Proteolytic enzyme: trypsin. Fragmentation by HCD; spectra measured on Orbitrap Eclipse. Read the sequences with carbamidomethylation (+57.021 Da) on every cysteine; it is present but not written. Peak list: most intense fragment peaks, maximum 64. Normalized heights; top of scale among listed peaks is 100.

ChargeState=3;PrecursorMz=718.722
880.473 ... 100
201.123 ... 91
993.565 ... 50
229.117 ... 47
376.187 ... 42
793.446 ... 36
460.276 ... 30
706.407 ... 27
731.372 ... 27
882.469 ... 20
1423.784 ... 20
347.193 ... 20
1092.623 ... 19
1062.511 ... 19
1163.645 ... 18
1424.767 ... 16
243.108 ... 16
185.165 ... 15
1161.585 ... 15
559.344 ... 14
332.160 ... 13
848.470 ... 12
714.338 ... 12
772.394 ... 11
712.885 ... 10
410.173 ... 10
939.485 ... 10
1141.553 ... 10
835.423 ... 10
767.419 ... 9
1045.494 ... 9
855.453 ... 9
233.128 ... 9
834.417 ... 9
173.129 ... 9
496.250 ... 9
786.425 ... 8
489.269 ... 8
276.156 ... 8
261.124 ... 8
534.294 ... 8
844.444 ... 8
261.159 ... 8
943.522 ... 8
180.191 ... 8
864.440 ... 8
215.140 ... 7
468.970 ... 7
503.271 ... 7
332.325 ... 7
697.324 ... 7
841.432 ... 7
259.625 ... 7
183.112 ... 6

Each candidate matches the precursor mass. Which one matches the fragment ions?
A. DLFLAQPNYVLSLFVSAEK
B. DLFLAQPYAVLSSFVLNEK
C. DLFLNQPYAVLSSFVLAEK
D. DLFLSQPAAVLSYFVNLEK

Answer C: DLFLNQPYAVLSSFVLAEK. A count of matched b and y ions gives 11 for A, 4 for B, 17 for C and 4 for D.

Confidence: firm, 99%
Interpreted peaks: [(201.123, "a2"), (229.117, "b2"), (233.128, "internal PY-CO"), (243.108, "internal NQ"), (261.124, "internal PY"), (261.159, "internal LF"), (276.156, "y2"), (332.160, "internal PYA"), (347.193, "y3"), (376.187, "b3"), (460.276, "y4"), (489.269, "b4"), (559.344, "y5"), (706.407, "y6"), (714.338, "b6-NH3"), (731.372, "b6"), (767.419, "y14-H2O^2+"), (793.446, "y7"), (880.473, "y8"), (993.565, "y9"), (1045.494, "b9-NH3"), (1062.511, "b9"), (1092.623, "y10"), (1161.585, "b10"), (1163.645, "y11"), (1423.784, "y13")]